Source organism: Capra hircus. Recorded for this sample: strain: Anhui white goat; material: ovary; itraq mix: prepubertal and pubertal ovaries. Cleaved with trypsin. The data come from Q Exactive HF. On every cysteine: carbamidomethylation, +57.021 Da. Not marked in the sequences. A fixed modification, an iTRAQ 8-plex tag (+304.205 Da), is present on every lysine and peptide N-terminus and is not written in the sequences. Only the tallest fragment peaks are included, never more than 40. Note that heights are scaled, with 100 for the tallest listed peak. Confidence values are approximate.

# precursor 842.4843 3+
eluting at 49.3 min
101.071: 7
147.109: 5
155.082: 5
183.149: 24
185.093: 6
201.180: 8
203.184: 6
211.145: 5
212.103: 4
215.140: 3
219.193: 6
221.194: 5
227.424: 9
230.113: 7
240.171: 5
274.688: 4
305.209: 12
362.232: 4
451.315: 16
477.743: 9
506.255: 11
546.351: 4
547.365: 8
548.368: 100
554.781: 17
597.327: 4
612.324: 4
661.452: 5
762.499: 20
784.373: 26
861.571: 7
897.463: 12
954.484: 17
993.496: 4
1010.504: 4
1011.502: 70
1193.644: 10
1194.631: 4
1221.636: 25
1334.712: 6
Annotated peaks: 451.315 (y1) | 548.368 (y2) | 274.688 (y2++) | 661.452 (y3) | 762.499 (y4) | 861.571 (y5) | 362.232 (b1) | 612.324 (b3) | 784.373 (b5) | 897.463 (b6) | 954.484 (b7) | 1011.502 (b8) | 1221.636 (b10) | 1334.712 (b11) | 993.496 (b8-H2O) | 1193.644 (a10) | 155.082 (int. GP) | 183.149 (int. PI-CO) | 211.145 (int. PI) | 212.103 (int. GGP) | 215.140 (int. IT) | 230.113 (int. TQ) | 101.071 (immonium Q) | 305.209 (cleaved tag)
Sequences that fit: {"GSYGDLGGPIITTQVTIPK": "confident, 99%"}
Modified residues: only the fixed ones
Formula: C100[13C]14H189N27[15N]2O34
Explained intensity: 78%
Observed mass: 2524.431 Da
Stretches of unproven order: S2-Y3, G4-D5, P9-I10, T12-Q14